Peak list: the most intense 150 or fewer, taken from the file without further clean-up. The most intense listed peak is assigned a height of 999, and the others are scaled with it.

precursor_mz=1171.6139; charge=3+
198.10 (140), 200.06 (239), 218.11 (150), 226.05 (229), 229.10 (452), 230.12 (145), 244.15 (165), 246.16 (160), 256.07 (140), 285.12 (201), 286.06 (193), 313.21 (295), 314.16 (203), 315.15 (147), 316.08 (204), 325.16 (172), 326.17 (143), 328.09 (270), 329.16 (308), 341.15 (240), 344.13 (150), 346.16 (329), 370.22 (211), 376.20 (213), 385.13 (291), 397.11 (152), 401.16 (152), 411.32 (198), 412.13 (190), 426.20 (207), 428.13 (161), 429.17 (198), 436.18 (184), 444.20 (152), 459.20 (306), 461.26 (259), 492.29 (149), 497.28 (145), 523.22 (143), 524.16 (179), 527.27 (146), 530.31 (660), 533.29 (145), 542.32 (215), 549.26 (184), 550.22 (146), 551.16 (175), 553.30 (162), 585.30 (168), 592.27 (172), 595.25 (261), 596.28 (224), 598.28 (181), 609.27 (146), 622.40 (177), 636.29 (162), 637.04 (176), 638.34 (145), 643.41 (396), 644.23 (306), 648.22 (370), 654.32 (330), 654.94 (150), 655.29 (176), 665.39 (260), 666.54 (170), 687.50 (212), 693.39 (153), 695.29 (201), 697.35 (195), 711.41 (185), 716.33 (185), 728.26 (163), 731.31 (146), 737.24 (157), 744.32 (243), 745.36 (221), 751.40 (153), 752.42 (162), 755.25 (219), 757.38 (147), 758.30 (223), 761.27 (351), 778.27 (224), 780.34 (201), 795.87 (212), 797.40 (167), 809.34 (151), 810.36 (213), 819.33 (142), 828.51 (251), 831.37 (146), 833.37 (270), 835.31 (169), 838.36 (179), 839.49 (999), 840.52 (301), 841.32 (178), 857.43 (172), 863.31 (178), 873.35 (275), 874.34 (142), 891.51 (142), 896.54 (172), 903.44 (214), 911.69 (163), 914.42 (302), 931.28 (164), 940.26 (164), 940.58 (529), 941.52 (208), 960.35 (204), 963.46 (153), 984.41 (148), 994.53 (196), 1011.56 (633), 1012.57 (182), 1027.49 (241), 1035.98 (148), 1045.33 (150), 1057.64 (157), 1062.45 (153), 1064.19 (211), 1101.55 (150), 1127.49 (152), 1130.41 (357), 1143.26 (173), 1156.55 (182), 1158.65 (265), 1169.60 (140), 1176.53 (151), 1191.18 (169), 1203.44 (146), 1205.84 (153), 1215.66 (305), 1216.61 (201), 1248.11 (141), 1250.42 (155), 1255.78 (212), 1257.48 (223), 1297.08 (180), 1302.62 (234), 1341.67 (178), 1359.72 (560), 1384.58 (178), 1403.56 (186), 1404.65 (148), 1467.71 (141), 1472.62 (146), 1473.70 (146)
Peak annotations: 218.11 [y2+], 346.16 [y3+], 459.20 [y4+], 530.31 [y5+], 643.41 [y6+], 839.49 [y8+], 940.58 [y9+], 1011.56 [y10+], 1158.65 [y11+], 1215.66 [y12+], 1359.72 [y14+], 229.10 [b2+], 429.17 [b4+], 654.32 [b6+], 751.40 [b7+], 838.36 [b8+], 200.06 [y2-H2O+], 329.16 [y3-NH3+], 994.53 [y10-NH3+], 1341.67 [y14-H2O+], 636.29 [b6-H2O+], 1302.62 [y13+ or y26++], 840.52 [y8+ 13C], 941.52 [y9+ 13C], 1012.57 [y10+ 13C], 1216.61 [y12+ 13C]
Best candidate: EVLSPQPSANYDIGLVADGNLGSGFATPVIAIQAK
Estimated confidence: 90%
Elemental formula: C157H250N40O51; Calculated mass: 3511.8199 Da; Explained intensity: 27%; Bond coverage: 16 of 34; Protein: AMP-dependent synthetase and ligase (Tery_2109, Q113H9); Protein positions: 675-709; Observed mass: 3511.820 Da

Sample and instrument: Sample species: Trichodesmium erythraeum IMS101. enzyme=trypsin. The experiment used Orbitrap Fusion as its mass spectrometer. The fragment scans are low resolution (about ±0.5 m/z).